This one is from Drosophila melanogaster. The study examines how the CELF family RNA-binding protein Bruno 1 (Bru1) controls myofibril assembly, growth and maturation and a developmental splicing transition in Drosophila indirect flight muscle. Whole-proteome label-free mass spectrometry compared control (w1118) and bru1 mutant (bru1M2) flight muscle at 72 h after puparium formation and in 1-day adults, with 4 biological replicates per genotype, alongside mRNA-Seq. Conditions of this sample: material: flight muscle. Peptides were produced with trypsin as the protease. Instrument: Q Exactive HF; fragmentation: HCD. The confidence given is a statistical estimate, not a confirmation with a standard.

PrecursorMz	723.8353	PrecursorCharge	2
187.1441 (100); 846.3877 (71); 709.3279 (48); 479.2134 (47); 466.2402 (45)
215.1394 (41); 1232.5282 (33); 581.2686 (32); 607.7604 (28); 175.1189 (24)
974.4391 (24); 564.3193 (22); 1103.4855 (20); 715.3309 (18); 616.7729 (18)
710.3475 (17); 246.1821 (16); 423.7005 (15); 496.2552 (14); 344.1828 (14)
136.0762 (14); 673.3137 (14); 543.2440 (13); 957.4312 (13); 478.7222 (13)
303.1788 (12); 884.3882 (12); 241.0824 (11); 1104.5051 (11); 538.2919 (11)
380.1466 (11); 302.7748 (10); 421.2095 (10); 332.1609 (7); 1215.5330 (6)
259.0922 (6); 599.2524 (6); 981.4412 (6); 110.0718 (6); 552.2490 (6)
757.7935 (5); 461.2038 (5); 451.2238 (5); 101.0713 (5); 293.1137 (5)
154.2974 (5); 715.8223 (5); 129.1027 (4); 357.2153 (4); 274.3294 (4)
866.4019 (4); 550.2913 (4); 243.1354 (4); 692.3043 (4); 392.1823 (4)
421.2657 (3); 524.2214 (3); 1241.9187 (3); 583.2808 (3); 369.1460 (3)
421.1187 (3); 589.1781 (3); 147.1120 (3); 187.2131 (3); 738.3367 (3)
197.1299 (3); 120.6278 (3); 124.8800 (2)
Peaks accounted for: 175.12 y1 +R; 303.18 y2 +Q; 466.24 y3 +Y; 581.27 y4 +D; 709.33 y5 +Q; 846.39 y6 +H; 423.70 y6(2+); 974.44 y7 +Q; 1103.49 y8 +E; 552.25 y8(2+); 1232.53 y9 +E; 616.77 y9(2+); 673.31 y10(2+) +L; 215.14 b2 +TL; 344.18 b3 +E; 738.34 b6 +EQH; 866.40 b7 +Q; 981.44 b8 +D; 692.30 y5-17; 957.43 y7-17; 478.72 y7-18(2+); 479.21 y7-17(2+); 543.24 y8-18(2+); 607.76 y9-18(2+); 197.13 b2-18; 583.28 b5-18; 187.14 a2; 710.35 a6; 715.33 precursor-17(2+); 241.08 internal-EE-18; 243.14 internal-LE; 259.09 internal-EE; 101.07 immonium Q; 110.07 immonium H; 136.08 immonium Y
Assignment: TLEEQHQDYQR
Certainty: 99%
Calculated mass: 1445.6535 Da | Mass error: +1.7 ppm | Share of listed intensity explained: 77% | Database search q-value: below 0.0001 | Organism: Drosophila melanogaster | Neutral mass: 1445.656 Da